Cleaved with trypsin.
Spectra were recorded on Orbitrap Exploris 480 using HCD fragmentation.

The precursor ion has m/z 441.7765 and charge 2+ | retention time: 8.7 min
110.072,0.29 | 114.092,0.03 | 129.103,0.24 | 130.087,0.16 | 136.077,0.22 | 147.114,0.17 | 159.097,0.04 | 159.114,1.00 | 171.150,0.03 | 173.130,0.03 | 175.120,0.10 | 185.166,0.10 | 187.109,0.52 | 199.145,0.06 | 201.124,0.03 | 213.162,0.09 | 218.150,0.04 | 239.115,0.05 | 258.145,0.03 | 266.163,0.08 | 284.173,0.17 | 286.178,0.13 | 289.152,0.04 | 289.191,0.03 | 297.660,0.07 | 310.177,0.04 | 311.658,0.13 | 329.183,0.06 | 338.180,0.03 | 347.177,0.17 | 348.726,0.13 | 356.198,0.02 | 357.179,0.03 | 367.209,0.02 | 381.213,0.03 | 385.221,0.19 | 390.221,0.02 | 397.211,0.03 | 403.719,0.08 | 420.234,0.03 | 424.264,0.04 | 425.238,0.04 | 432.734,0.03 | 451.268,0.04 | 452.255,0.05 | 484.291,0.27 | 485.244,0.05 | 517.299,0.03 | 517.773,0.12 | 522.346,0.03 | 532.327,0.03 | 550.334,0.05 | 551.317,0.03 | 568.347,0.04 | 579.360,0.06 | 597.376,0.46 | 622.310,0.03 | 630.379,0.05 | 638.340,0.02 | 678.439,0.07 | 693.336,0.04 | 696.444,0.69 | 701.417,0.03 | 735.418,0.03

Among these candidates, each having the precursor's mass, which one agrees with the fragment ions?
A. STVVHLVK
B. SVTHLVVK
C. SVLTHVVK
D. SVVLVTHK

D, that is, SVVLVTHK.

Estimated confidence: near certain, 99%
Labelled peaks: 159.114 a2, 696.444 y6, 187.109 b2, 597.376 y5, 110.072 H immonium, 484.291 y4, 129.103 y1-18, 385.221 y3, 284.173 y2, 147.114 y1, 130.087 y1-17, 348.726 y6(2+), 286.178 b3, 185.166 internal-VL-28, 213.162 internal-VL, 266.163 y2-18, 678.439 y6-18, 199.145 internal-VV, 579.360 y5-18, 239.115 internal-TH, 451.268 internal-LVTH, 173.130 internal-VT-28, 201.124 internal-VT, 171.150 internal-VV-28, 367.209 y3-18